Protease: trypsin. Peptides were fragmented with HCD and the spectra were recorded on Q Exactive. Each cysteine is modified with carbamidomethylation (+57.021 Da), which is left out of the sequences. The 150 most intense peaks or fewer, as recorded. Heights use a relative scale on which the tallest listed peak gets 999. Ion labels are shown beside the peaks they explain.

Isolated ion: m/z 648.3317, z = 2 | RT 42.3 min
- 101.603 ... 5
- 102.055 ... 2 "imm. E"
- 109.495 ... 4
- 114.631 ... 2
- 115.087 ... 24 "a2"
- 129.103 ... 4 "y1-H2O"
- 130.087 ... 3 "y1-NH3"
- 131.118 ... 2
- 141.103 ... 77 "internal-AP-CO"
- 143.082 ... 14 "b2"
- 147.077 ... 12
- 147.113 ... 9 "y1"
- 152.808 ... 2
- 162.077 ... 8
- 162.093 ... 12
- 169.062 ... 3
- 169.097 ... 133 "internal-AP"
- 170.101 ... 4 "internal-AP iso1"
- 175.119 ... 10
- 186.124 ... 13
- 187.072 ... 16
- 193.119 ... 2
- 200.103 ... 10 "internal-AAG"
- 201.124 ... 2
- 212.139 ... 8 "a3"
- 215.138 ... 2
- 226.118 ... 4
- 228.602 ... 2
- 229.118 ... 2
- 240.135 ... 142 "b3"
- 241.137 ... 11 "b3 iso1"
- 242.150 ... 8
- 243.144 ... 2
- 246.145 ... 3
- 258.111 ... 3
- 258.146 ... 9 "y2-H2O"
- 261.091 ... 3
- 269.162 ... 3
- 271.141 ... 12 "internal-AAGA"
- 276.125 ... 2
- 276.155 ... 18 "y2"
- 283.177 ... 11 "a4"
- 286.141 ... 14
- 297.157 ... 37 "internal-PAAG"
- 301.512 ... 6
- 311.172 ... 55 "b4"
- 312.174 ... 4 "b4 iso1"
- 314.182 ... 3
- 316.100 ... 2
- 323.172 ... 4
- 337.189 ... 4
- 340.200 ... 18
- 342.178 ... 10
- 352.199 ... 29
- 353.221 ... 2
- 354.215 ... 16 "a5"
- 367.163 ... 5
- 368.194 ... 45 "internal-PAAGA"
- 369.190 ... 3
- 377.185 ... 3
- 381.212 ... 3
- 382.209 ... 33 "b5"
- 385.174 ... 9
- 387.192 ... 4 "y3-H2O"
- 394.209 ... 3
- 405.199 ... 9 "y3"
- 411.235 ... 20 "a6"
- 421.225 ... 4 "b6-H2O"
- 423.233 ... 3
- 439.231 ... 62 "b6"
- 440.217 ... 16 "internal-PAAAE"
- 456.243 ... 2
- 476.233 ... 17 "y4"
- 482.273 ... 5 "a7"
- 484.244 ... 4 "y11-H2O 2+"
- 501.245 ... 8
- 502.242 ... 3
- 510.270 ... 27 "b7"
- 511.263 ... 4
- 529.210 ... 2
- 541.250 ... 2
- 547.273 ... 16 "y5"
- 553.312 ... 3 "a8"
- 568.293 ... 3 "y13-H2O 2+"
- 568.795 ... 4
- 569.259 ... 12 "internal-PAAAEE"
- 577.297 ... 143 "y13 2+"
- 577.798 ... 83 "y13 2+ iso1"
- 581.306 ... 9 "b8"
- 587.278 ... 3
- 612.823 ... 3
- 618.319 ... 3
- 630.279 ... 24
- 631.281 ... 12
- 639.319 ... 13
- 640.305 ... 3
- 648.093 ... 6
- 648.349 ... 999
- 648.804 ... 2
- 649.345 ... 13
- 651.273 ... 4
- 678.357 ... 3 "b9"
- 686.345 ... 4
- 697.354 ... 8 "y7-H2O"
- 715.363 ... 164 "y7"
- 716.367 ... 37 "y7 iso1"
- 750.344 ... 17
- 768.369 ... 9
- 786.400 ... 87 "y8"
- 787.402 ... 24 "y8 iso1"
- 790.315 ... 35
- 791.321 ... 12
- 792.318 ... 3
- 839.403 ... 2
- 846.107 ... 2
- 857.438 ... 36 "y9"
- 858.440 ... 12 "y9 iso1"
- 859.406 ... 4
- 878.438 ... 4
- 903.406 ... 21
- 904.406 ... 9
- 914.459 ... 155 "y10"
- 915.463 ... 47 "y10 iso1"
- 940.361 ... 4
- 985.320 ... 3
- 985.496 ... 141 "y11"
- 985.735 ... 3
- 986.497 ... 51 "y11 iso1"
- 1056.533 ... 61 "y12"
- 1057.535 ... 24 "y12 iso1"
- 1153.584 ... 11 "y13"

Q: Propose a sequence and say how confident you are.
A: AAPAAGAAPAAAEEK [confident, 99%]